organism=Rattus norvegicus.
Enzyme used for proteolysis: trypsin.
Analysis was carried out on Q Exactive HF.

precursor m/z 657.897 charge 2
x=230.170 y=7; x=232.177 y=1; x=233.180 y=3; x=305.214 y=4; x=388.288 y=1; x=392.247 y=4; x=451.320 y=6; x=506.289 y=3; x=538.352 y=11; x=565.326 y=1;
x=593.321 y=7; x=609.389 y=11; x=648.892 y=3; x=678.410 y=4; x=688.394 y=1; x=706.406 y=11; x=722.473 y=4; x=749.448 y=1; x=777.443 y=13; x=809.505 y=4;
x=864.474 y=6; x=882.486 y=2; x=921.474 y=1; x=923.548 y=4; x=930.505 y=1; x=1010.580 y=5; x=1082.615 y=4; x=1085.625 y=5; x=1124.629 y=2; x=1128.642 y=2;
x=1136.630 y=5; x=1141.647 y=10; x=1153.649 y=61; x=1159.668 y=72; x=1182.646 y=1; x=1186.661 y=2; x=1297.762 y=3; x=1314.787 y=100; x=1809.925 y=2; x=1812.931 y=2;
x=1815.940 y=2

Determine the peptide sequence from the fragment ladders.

Precursor m/z = 657.897, charge = 2+, neutral mass = 1313.779 Da.

y fragments, read from the C-terminus, starting with one water and one proton (19.018):
y1 451.320: +432.302 = K(+304.21)
y2 538.352: +87.032 = S
y3 609.389: +71.037 = A
y4 722.473: +113.084 = L/I
y5 809.505: +87.032 = S
y6 923.548: +114.043 = N
From the last y ion to the intact peptide (MH+): 391.24 = S with the terminal +304.21

b series, read from the N-terminus, beginning at a proton (1.007):
b1 392.247: +391.240 = S with the terminal +304.21
b2 506.289: +114.042 = N
b3 593.321: +87.032 = S
b4 706.406: +113.085 = L/I
b5 777.443: +71.037 = A
b6 864.474: +87.031 = S
Gap from the last b ion to MH+ - H2O: 432.30 = K(+304.21)

Matched to [+304.2071]-SNSLASK[+304.2071], 1313.780 Da calc. These steps cannot tell L from I.

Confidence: almost certain, 99%
Identified fragments:
ion	m/z
tag ion	305.21
b(1)	392.25
y(1)	451.32
b(2)	506.29
y(2)	538.35
a(3)	565.33
b(3)	593.32
y(3)	609.39
p-H2O 2+	648.89
a(4)	678.41
b(4)-H2O	688.39
b(4)	706.41
y(4)	722.47
a(5)	749.45
b(5)	777.44
y(5)	809.51
b(6)	864.47
y(6)	923.55
p	1314.79